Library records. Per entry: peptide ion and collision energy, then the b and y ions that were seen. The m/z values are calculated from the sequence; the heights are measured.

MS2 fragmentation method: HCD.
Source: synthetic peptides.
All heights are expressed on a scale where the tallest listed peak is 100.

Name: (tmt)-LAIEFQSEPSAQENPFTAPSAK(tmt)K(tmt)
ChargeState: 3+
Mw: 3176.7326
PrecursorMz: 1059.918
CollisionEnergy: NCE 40
moz: [343.254,367.270,376.276,414.291,446.305,494.831,527.375,530.350,580.874,654.408,656.418,702.934,733.534,759.956,803.486,804.571,891.603,931.545,988.656,1018.577,1059.693,1147.620,1160.740,1244.672,1307.809,1331.704,1402.742,1404.861,1518.904,1530.800,1647.947,1659.843]
relInt: [29,1,19,56,1,25,43,9,7,2,94,17,15,2,44,8,9,46,100,30,30,59,23,2,8,4,4,21,3,2,1,1]
ann: ["b1","y2++","y1","b2","y4++","y5++","b3","y6++","y7++","y8++","b4","y9++","y2","y10++","b5","y3","y4","b6","y5","b7","y6","b8","y7","b9","y8","b10","b11","y9","y10","b12","y11","b13"]

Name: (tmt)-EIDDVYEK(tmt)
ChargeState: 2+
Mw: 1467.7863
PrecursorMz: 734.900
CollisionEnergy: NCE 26
moz: [359.213,376.276,472.297,505.318,587.324,668.382,702.351,767.450,801.419,882.477,964.482,997.504,1093.525,1110.588]
relInt: [46,45,23,18,74,34,100,81,33,65,16,29,30,36]
ann: ["b1","y1","b2","y2","b3","y3","b4","y4","b5","y5","b6","y6","b7","y7"]

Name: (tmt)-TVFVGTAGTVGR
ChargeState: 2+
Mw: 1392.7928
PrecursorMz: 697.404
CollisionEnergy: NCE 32
moz: [175.119,232.140,331.218,430.286,432.257,489.278,532.298,560.315,577.355,661.363,676.423,718.384,733.445,817.453,834.492,905.529,962.551,964.521,1063.589,1162.667,1219.688]
relInt: [27,6,65,54,3,8,6,10,67,11,54,79,24,54,25,18,22,97,100,6,22]
ann: ["y1","y2","b1","b2","y4","y5","y11++","y6","b3","y7","b4","y8","b5","y9","b6","b7","b8","y10","y11","b10","b11"]

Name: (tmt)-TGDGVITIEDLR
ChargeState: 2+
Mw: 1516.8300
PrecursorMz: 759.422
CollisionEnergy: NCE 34
moz: [175.119,288.203,331.218,388.239,403.230,503.266,560.288,659.356,746.404,772.440,859.488,873.488,986.572,1015.578,1115.615,1187.627,1230.641,1343.726]
relInt: [12,100,5,2,5,25,3,11,2,10,2,6,3,13,3,4,29,2]
ann: ["y1","y2","b1","b2","y3","b3","b4","b5","y6","b6","y7","b7","b8","y9","b9","y11","b10","b11"]

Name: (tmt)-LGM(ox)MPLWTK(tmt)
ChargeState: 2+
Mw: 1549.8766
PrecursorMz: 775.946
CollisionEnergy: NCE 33
moz: [343.254,376.276,400.276,437.273,477.323,547.311,663.403,678.352,873.540,888.488,1004.580,1074.568,1151.615,1175.615,1208.637]
relInt: [86,82,37,3,68,32,48,33,100,10,19,7,2,4,10]
ann: ["b1","y1","b2","y5++","y2","b3","y3","b4","y5","b6","y6","b7","y7","b8","y8"]

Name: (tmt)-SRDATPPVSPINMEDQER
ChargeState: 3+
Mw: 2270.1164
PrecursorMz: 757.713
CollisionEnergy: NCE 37
moz: [175.119,237.155,294.669,304.162,317.202,330.187,380.711,429.238,432.220,473.303,477.764,527.298,547.247,566.259,570.814,588.330,609.775,619.341,659.367,675.883,676.290,707.835,732.904,756.362,760.415,798.424,807.330,862.946,920.459,921.373,954.521,984.488,1034.457,1049.010,1053.589,1131.510,1140.621,1218.542,1317.610,1414.663,1511.716,1683.801]
relInt: [38,4,32,6,4,7,21,31,69,5,100,39,21,9,45,12,2,12,5,11,19,1,11,11,24,4,29,1,5,79,2,2,32,2,14,74,16,46,13,16,7,2]
ann: ["y1","b2++","b3++","y2","b1","b4++","b5++","b6++","y3","b2","b7++","b8++","y4","y9++","b9++","b3","y10++","b10++","b4","b11++","y5","y12++","b12++","y13++","b5","b13++","y6","b14++","b15++","y7","b7","b16++","y8","b17++","b8","y9","b9","y10","y11","y12","y13","y15"]

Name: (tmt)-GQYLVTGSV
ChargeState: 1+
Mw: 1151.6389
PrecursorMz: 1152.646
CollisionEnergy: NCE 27
moz: [287.192,363.187,415.250,462.256,578.314,691.398,790.466,891.514,948.535,1035.567]
relInt: [3,1,16,1,28,68,100,47,19,26]
ann: ["b1","y4","b2","y5","b3","b4","b5","b6","b7","b8"]

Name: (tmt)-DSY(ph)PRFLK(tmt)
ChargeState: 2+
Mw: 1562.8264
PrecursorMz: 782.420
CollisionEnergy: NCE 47
moz: [345.197,376.276,432.229,445.295,464.710,489.360,610.326,636.428,675.259,772.312,889.582]
relInt: [100,80,62,11,6,34,11,38,15,3,8]
ann: ["b1","y1","b2","y5++","b5++","y2","y7++","y3","b3","b4","y5"]

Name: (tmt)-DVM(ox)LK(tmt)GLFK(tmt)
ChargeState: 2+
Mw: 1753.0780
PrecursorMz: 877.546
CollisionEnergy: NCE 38
moz: [345.197,376.276,444.266,523.344,525.857,582.399,591.301,636.428,693.450,705.451,1050.708,1061.643,1163.792]
relInt: [100,91,46,61,13,24,15,18,85,27,33,9,18]
ann: ["b1","y1","b2","y2","y5++","y6++","b3","y3","y4","y8++","y5","b5","y6"]

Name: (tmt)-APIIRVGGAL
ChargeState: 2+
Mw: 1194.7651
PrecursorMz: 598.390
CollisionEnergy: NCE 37
moz: [132.102,203.139,301.207,317.182,390.768,398.260,416.250,440.303,448.290,468.813,497.324,511.344,532.843,572.352,624.428,685.436,798.520,895.572]
relInt: [7,8,81,2,16,3,2,2,3,2,4,33,9,5,15,5,4,100]
ann: ["y1","y2","b1","y4","b5++","b2","y5","b6++","y9++","b7++","b8++","b3","b9++","y6","b4","y7","y8","y9"]

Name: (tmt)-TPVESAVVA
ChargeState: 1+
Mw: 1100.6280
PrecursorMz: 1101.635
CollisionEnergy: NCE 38
moz: [331.218,527.339,656.382,743.414,814.451,913.519,1012.588]
relInt: [100,22,48,60,66,32,7]
ann: ["b1","b3","b4","b5","b6","b7","b8"]

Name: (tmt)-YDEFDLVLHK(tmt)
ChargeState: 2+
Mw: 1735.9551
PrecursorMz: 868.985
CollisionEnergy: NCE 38
moz: [376.276,393.234,508.260,513.335,626.419,637.303,725.487,784.371,838.571,899.398,953.598,1012.482,1100.667,1111.551,1224.635,1229.709,1344.736,1361.694]
relInt: [73,17,53,71,41,22,14,10,16,100,5,47,3,39,17,4,4,3]
ann: ["y1","b1","b2","y2","y3","b3","y4","b4","y5","b5","y6","b6","y7","b7","b8","y8","y9","b9"]

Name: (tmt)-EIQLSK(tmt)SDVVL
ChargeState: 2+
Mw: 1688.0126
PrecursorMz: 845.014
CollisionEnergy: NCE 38
moz: [132.102,231.170,359.213,472.297,579.368,600.355,622.884,680.398,713.440,729.932,779.466,800.472,889.556,976.588,1089.672,1217.730,1330.814]
relInt: [1,5,24,11,6,14,4,100,7,25,14,3,3,5,4,3,3]
ann: ["y1","y2","b1","b2","b6++","b3","b7++","b8++","b4","b9++","b10++","b5","y6","y7","y8","y9","y10"]

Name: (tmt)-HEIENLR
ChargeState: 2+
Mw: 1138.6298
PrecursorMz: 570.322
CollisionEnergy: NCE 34
moz: [175.119,288.203,367.229,369.703,402.246,426.724,483.266,496.272,531.289,609.356,644.373,738.398,773.415,852.441,965.525]
relInt: [100,10,44,18,47,49,14,56,9,23,46,42,51,53,29]
ann: ["y1","y2","b1","b4++","y3","b5++","b6++","b2","y4","b3","y5","b4","y6","b5","b6"]